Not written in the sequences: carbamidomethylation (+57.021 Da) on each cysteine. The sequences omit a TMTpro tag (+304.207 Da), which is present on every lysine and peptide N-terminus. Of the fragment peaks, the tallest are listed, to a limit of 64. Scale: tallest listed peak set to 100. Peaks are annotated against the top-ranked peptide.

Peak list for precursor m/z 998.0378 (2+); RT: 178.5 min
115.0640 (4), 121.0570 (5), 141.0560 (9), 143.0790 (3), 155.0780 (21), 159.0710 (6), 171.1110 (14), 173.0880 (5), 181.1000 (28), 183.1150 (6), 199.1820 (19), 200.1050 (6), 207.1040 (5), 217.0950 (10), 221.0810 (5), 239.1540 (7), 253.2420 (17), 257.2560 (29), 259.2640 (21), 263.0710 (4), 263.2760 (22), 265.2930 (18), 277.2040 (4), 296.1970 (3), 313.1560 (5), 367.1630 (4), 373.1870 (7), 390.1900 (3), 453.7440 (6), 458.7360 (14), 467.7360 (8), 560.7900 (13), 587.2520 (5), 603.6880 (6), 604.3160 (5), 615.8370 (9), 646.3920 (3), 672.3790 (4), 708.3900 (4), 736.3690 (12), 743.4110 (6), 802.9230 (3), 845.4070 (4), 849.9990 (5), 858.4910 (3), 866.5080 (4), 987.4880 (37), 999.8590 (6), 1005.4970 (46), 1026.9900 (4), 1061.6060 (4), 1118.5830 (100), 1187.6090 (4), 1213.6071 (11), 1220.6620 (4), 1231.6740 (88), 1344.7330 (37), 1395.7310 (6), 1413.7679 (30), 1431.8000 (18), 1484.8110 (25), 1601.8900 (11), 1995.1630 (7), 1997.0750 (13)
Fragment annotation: 171.1110: internal AV; 604.3160: b3-H2O; 736.3690: b4; 987.4880: b7-H2O; 1005.4970: b7; 1061.6060: y10; 1118.5830: b8; 1231.6740: b9; 1344.7330: b10; 1413.7679: b11-H2O; 1431.8000: b11; 1484.8110: b12-H2O; 1601.8900: b13
Call: DMANPTALLLSAVMML, 99%
Mods: only the fixed ones | Chemical formula: C81[13C]7H152N18[15N]2O25S3 | Cleavages seen: 8 of 15 | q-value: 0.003 | Precursor neutral mass: 1994.061 Da

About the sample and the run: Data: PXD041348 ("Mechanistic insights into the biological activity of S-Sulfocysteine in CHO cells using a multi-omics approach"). Sample origin: Cricetulus griseus. Sample conditions: run type: fraction series; strain: CHO-K1 GS; material: cells; extract: tryptic peptides, high pH reversed-phase fraction; fraction: fraction 1. Digestion enzyme: trypsin. The peptides were measured on timsTOF Pro.